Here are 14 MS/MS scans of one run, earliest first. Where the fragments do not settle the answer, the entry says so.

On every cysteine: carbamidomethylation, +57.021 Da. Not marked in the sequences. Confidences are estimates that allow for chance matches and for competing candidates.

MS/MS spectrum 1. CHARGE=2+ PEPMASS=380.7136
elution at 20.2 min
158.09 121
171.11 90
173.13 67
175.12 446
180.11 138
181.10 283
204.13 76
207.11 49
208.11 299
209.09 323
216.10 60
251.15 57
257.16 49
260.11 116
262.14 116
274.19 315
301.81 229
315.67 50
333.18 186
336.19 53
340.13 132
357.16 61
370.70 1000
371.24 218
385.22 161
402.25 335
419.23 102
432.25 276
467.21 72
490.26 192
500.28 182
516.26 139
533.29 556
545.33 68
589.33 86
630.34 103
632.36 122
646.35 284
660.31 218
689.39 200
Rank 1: AVKEEGK
Probability: 40%
Peak labels:
158.09 121 ?
171.11 90 b2
173.13 67 ?
175.12 446 ?
180.11 138 ?
181.10 283 ?
204.13 76 y2
207.11 49 ?
208.11 299 ?
209.09 323 ?
216.10 60 ?
251.15 57 ?
257.16 49 ?
260.11 116 ?
262.14 116 ?
274.19 315 ?
301.81 229 ?
315.67 50 ?
333.18 186 y3
336.19 53 y6-18^2
340.13 132 ?
357.16 61 ?
370.70 1000 ?
371.24 218 ?
385.22 161 ?
402.25 335 ?
419.23 102 ?
432.25 276 ?
467.21 72 ?
490.26 192 ?
500.28 182 ?
516.26 139 ?
533.29 556 ?
545.33 68 ?
589.33 86 ?
630.34 103 ?
632.36 122 ?
646.35 284 ?
660.31 218 ?
689.39 200 y6

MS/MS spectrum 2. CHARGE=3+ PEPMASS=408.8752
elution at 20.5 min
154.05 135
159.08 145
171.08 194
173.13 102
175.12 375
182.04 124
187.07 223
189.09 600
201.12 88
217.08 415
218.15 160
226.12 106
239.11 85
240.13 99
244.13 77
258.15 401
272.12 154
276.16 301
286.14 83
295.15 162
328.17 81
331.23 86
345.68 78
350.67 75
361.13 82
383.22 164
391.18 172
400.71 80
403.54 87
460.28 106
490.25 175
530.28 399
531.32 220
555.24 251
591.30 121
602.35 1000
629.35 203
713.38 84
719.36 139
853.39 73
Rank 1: KDKDFTVDEK
Probability: 98%
Modifications: none | From protein: Protein translocase subunit SecA (secA, O67718) | Organism: Aquifex aeolicus
Peak labels:
154.05 135 ?
159.08 145 ?
171.08 194 ?
173.13 102 ?
175.12 375 ?
182.04 124 ?
187.07 223 ?
189.09 600 ?
201.12 88 ?
217.08 415 ?
218.15 160 ?
226.12 106 b2-18
239.11 85 ?
240.13 99 ?
244.13 77 b2
258.15 401 y2-18
272.12 154 ?
276.16 301 y2
286.14 83 ?
295.15 162 ?
328.17 81 ?
331.23 86 ?
345.68 78 ?
350.67 75 ?
361.13 82 ?
383.22 164 ?
391.18 172 y3
400.71 80 ?
403.54 87 ?
460.28 106 ?
490.25 175 y4
530.28 399 ?
531.32 220 ?
555.24 251 ?
591.30 121 y5
602.35 1000 ?
629.35 203 ?
713.38 84 ?
719.36 139 ?
853.39 73 y7

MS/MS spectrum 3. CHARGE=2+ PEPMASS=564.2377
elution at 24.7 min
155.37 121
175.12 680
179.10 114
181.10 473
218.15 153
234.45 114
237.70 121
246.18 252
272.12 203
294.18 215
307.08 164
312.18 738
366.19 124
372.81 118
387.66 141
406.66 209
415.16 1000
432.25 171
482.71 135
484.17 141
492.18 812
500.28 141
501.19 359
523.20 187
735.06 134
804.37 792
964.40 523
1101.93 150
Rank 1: YCDEQGEVK
Probability: 90%
Modifications: only the fixed ones | From protein: Phosphoribosylformylglycinamidine synthase subunit PurQ (purQ, O67190) | Organism: Aquifex aeolicus
Peak labels:
155.37 121 ?
175.12 680 ?
179.10 114 ?
181.10 473 ?
218.15 153 ?
234.45 114 ?
237.70 121 ?
246.18 252 y2
272.12 203 ?
294.18 215 ?
307.08 164 ?
312.18 738 ?
366.19 124 ?
372.81 118 ?
387.66 141 ?
406.66 209 ?
415.16 1000 ?
432.25 171 y4
482.71 135 y8^2
484.17 141 ?
492.18 812 ?
500.28 141 ?
501.19 359 ?
523.20 187 ?
735.06 134 ?
804.37 792 y7
964.40 523 y8
1101.93 150 ?

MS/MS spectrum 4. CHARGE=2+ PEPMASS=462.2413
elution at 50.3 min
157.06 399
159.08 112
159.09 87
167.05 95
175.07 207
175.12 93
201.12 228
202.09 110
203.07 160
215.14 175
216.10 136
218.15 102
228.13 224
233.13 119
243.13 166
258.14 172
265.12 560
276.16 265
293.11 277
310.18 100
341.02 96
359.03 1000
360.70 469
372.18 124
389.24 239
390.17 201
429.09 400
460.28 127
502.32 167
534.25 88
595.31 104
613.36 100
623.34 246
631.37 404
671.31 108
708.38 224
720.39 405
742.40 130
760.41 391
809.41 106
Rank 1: YEEEIIK
Probability: 70%
Peak labels:
157.06 399 ?
159.08 112 ?
159.09 87 ?
167.05 95 ?
175.07 207 ?
175.12 93 ?
201.12 228 ?
202.09 110 ?
203.07 160 ?
215.14 175 ?
216.10 136 ?
218.15 102 ?
228.13 224 ?
233.13 119 ?
243.13 166 ?
258.14 172 ?
265.12 560 a2
276.16 265 ?
293.11 277 b2
310.18 100 ?
341.02 96 ?
359.03 1000 ?
360.70 469 ?
372.18 124 int EEI
389.24 239 ?
390.17 201 ?
429.09 400 ?
460.28 127 ?
502.32 167 y4
534.25 88 ?
595.31 104 ?
613.36 100 y5-18
623.34 246 ?
631.37 404 y5
671.31 108 ?
708.38 224 ?
720.39 405 ?
742.40 130 y6-18
760.41 391 y6
809.41 106 ?

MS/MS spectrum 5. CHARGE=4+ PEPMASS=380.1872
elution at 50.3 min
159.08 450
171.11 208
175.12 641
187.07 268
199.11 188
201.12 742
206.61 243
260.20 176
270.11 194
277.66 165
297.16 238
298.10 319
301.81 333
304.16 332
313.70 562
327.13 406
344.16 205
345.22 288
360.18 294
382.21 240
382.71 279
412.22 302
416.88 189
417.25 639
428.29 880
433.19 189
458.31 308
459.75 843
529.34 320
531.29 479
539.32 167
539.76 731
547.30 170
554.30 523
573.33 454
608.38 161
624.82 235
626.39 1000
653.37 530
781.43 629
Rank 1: not identified

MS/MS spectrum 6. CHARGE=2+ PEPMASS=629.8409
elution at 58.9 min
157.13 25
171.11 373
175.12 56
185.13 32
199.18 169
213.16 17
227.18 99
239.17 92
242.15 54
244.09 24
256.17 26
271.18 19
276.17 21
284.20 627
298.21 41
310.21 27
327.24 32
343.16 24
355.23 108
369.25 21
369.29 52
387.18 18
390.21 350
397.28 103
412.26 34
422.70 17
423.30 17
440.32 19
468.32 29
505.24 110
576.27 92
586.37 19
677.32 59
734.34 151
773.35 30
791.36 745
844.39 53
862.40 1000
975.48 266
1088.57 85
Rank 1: no confident match

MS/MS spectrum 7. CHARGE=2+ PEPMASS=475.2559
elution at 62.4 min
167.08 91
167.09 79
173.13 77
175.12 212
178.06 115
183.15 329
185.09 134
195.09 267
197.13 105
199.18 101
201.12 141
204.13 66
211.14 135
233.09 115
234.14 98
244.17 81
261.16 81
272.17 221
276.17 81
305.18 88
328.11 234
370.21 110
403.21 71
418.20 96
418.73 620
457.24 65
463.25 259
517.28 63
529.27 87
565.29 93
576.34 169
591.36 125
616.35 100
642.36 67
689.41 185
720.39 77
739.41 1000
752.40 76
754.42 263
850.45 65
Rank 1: EMLLSAASK
Probability: 90%
Modifications: none | From protein: Aldehyde dehydrogenase (aldH2, O66595) | Organism: Aquifex aeolicus
Peak labels:
167.08 91 ?
167.09 79 ?
173.13 77 ?
175.12 212 ?
178.06 115 ?
183.15 329 ?
185.09 134 ?
195.09 267 ?
197.13 105 ?
199.18 101 ?
201.12 141 ?
204.13 66 ?
211.14 135 ?
233.09 115 a2
234.14 98 y2
244.17 81 ?
261.16 81 ?
272.17 221 ?
276.17 81 ?
305.18 88 y3
328.11 234 ?
370.21 110 ?
403.21 71 ?
418.20 96 ?
418.73 620 ?
457.24 65 ?
463.25 259 y5
517.28 63 ?
529.27 87 ?
565.29 93 ?
576.34 169 y6
591.36 125 ?
616.35 100 ?
642.36 67 ?
689.41 185 y7
720.39 77 ?
739.41 1000 ?
752.40 76 ?
754.42 263 ?
850.45 65 ?

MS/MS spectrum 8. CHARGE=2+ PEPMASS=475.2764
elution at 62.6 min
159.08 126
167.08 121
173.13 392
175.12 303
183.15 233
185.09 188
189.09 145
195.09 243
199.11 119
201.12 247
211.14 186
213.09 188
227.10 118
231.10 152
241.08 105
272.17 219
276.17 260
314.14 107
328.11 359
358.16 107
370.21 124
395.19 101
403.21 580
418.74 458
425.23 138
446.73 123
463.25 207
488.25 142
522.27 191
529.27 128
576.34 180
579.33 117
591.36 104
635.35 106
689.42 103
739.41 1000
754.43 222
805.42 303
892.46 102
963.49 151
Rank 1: LPPLQEPR
Probability: 80%
Peak labels:
159.08 126 ?
167.08 121 ?
173.13 392 ?
175.12 303 y1
183.15 233 a2
185.09 188 ?
189.09 145 ?
195.09 243 ?
199.11 119 ?
201.12 247 ?
211.14 186 b2
213.09 188 ?
227.10 118 ?
231.10 152 ?
241.08 105 ?
272.17 219 y2
276.17 260 ?
314.14 107 ?
328.11 359 ?
358.16 107 ?
370.21 124 y6^2
395.19 101 ?
403.21 580 ?
418.74 458 y7^2
425.23 138 ?
446.73 123 ?
463.25 207 ?
488.25 142 ?
522.27 191 ?
529.27 128 y4
576.34 180 ?
579.33 117 ?
591.36 104 ?
635.35 106 ?
689.42 103 ?
739.41 1000 y6
754.43 222 ?
805.42 303 ?
892.46 102 ?
963.49 151 ?

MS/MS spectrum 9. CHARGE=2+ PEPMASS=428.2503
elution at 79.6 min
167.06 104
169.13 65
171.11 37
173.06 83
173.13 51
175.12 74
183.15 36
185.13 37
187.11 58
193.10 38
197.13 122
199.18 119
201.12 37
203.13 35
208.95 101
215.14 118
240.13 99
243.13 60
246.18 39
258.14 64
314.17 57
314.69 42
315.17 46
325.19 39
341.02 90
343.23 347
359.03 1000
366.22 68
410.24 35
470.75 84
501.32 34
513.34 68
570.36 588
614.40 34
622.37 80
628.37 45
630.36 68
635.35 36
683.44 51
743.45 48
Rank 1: not identified

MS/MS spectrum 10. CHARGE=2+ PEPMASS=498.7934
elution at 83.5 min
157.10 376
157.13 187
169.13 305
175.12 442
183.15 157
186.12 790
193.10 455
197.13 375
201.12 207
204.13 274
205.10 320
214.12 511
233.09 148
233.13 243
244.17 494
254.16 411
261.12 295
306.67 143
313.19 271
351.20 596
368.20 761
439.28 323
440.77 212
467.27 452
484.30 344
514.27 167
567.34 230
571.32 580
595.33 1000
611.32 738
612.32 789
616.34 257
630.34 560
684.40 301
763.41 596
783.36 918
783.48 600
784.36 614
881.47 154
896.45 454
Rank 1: NVVLPIADR
Probability: 60%
Peak labels:
157.10 376 ?
157.13 187 ?
169.13 305 ?
175.12 442 y1
183.15 157 ?
186.12 790 a2
193.10 455 ?
197.13 375 ?
201.12 207 ?
204.13 274 ?
205.10 320 ?
214.12 511 b2
233.09 148 ?
233.13 243 ?
244.17 494 ?
254.16 411 ?
261.12 295 ?
306.67 143 ?
313.19 271 b3
351.20 596 ?
368.20 761 ?
439.28 323 ?
440.77 212 ?
467.27 452 ?
484.30 344 ?
514.27 167 ?
567.34 230 ?
571.32 580 y5
595.33 1000 ?
611.32 738 ?
612.32 789 ?
616.34 257 ?
630.34 560 ?
684.40 301 y6
763.41 596 ?
783.36 918 ?
783.48 600 y7
784.36 614 ?
881.47 154 ?
896.45 454 ?

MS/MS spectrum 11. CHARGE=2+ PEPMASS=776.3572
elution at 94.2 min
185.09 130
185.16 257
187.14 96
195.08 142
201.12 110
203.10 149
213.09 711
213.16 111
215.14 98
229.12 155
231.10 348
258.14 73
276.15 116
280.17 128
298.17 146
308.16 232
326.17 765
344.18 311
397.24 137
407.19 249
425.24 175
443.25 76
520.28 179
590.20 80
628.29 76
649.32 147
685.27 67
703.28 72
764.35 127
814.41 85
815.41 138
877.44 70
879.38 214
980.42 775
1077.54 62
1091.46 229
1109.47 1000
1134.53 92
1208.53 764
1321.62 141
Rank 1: unidentified

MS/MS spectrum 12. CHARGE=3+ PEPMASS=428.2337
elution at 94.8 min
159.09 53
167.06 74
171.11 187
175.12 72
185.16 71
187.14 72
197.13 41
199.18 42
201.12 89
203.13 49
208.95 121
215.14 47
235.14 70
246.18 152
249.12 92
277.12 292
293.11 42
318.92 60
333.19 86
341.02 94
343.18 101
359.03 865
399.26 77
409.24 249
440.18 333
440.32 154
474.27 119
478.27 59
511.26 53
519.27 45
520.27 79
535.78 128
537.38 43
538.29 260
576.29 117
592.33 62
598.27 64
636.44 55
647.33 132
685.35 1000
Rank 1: not identified

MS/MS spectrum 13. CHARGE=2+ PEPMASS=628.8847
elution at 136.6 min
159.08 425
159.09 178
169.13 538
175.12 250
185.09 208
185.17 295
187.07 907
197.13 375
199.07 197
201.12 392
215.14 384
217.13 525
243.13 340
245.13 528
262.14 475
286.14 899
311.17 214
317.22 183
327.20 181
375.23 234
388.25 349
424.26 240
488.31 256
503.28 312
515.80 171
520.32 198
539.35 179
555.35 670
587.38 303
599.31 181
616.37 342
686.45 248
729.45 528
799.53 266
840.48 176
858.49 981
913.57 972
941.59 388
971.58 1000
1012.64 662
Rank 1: unassigned

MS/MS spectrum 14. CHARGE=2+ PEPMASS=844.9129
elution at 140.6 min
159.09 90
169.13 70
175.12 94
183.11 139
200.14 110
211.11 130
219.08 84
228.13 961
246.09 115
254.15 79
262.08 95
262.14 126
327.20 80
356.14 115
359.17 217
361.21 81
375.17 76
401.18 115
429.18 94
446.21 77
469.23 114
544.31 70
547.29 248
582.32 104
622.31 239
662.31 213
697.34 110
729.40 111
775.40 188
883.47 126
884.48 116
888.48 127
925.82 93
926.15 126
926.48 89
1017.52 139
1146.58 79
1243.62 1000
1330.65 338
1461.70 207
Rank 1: not identified

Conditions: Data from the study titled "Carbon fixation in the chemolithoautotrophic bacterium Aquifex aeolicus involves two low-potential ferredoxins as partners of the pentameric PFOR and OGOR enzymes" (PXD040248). Source species: Aquifex aeolicus. Experimental condition: strain: VF5; material: cells; medium: SME mineral medium with thiosulfate under H2/CO2; time: late exponential phase; extract: total protein extract (5% SDS), S-Trap digestion. The digestion used trypsin. Acquisition details: instrument Q Exactive, fragmentation HCD.